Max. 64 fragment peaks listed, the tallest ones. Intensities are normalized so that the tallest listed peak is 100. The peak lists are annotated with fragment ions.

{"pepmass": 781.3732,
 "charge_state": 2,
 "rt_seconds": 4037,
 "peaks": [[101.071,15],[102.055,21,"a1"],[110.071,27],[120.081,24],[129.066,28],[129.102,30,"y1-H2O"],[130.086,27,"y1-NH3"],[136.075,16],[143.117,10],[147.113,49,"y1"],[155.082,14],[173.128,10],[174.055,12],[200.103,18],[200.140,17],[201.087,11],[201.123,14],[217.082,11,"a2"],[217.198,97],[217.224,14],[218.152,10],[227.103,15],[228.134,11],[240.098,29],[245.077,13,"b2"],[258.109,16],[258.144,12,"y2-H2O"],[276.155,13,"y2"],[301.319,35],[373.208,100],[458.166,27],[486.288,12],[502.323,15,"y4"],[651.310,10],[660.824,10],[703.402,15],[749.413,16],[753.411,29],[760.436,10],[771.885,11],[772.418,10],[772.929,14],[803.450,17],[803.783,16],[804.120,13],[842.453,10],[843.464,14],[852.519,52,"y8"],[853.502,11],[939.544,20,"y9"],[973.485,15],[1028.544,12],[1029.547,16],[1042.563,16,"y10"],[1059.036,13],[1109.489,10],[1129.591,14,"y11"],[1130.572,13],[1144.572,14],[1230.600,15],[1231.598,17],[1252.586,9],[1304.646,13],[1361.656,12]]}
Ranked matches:
1. EDTSSCSPPGVLLEK | 99%
PTMs: none
Calculated monoisotopic mass: 1560.7341 Da
Mass error: -1.5 ppm
Intensity explained: 23%
Cleavages seen: 8 of 14
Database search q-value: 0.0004
From protein: Rho GTPase-activating protein 39 (Arhgap39, P59281)
Residues: 163-177
Organism: Mus musculus
Precursor neutral mass: 1560.732 Da
Order not shown by the fragments: E1-D2, T3-S4, P8-V11

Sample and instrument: This sample is of Mus musculus origin. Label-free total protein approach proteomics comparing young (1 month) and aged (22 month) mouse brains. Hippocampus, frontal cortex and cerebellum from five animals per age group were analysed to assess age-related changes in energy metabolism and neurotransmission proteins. Recorded for this sample: strain: C57BL/10J; extract: SDS lysate, MED FASP LysC and trypsin digest. The peptides result from digestion with trypsin. Mass spectrometer: Q Exactive HF. Fragmentation method: HCD.